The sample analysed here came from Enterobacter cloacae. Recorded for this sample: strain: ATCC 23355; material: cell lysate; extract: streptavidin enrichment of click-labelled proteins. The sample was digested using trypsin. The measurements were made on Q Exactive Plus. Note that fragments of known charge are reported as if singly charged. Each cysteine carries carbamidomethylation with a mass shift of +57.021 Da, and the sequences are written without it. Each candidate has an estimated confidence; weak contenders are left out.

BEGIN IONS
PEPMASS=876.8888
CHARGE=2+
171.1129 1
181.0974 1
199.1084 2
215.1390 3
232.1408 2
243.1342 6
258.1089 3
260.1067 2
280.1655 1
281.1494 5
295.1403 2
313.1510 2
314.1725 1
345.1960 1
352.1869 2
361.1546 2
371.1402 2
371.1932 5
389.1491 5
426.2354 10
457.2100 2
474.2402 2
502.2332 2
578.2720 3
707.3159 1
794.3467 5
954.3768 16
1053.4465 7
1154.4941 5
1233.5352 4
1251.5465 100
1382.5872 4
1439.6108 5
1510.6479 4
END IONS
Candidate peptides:
1. IEAGMPTVCSESCVGR (prob. 99%)
Mods: only the fixed ones
Molecular formula: C69H117N21O26S3
Mass error: -0.6 ppm
Bond coverage: 11 of 15
Protein match: nitrate reductase (quinone) (narH, A0A144I235)
Protein positions: 250-265
Precursor neutral mass: 1751.763 Da
Residues the ladder does not order: I1-E2, S12-V14, G15-R16
Matched peaks: 232.1408 y2, 578.2720 y5, 707.3159 y6, 794.3467 y7, 954.3768 y8, 1053.4465 y9, 1154.4941 y10, 1251.5465 y11, 1382.5872 y12, 1439.6108 y13, 1510.6479 y14, 243.1342 b2, 314.1725 b3, 371.1932 b4, 502.2332 b5, 1233.5352 y11-H2O, 215.1390 a2, 474.2402 a5, 171.1129 int(PT-CO), 181.0974 int(PT-H2O), 199.1084 int(PT), 258.1089 int(EAG), 260.1067 int(VC), 361.1546 int(TVC), 389.1491 int(EAGM)